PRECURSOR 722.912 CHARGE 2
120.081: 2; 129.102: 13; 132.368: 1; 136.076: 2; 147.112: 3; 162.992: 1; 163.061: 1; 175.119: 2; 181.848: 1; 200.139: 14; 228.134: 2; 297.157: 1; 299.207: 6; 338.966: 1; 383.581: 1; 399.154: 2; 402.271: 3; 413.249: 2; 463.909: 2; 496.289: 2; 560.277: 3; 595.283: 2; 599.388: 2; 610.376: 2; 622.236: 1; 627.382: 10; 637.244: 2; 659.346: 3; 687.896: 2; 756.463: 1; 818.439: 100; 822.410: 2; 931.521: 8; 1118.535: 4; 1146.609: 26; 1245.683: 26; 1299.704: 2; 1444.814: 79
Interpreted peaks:
y1 +K	147.112
y4 +GVV	402.271
y8	818.439
y9 +I	931.521
y11 +NT	1146.609
y12 +V	1245.683
b2 +AK	200.139
b3 +V	299.207
b4 +N	413.249
b6 +TI	627.382
y1-H2O	129.102
b5-H2O	496.289
a6	599.388
precursor	1444.814
imm(F)	120.081
ID: AKVNTIPGFDGVVK (99%)
Elemental formula: C66H109N17O19
Explained intensity: 88%
Cleavages seen: 7 of 13
Source protein: Propionyl-CoA carboxylase alpha chain, mitochondrial (Pcca, Q91ZA3)
Location: 183-196
Species: Mus musculus
Neutral mass: 1443.809 Da
Order not shown by the fragments: A1-K2, P7-D10, G11-V13

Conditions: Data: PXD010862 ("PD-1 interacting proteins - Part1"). The sample derives from Mus musculus. The proteins had been digested by trypsin. For these measurements the instrument was Orbitrap Fusion Lumos. The software merged each recognised isotope cluster into one peak at charge 1.